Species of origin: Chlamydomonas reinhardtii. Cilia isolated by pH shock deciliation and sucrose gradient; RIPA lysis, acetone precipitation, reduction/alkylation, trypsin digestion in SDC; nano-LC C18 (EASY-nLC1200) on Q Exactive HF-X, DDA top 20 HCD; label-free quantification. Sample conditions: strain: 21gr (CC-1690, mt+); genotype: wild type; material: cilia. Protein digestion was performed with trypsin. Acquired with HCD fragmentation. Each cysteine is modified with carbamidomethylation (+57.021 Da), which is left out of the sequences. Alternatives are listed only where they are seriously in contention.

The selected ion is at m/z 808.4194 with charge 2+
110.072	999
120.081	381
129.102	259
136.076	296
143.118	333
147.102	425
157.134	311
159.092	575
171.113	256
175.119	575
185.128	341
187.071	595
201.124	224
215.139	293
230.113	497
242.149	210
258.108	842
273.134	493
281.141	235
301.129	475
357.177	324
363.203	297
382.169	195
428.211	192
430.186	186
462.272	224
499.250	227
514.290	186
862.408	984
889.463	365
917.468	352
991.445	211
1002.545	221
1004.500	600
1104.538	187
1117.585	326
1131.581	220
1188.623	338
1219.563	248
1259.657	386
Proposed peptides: {"DAAVAALSAQVDEVTR": 0.99}
Mods: none | Calculated monoisotopic mass: 1614.8213 Da | Error: +1.8 ppm | Explained intensity: 37% | Cleavages seen: 8 of 15 | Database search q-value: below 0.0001 | Protein: Uncharacterized protein (CHLRE_11g467580v5, A0A2K3D7D0) | Protein positions: 2334-2349 | Measured neutral mass: 1614.824 Da | Order taken from the database: D1-A2, A9-T15
Interpreted peaks: {"175.119": "y1", "187.071": "b2", "230.113": "a3", "242.149": "internal-AAV", "258.108": "b3", "357.177": "b4", "428.211": "b5", "499.250": "b6", "917.468": "y8", "1004.500": "y9", "1117.585": "y10", "1188.623": "y11", "1259.657": "y12"}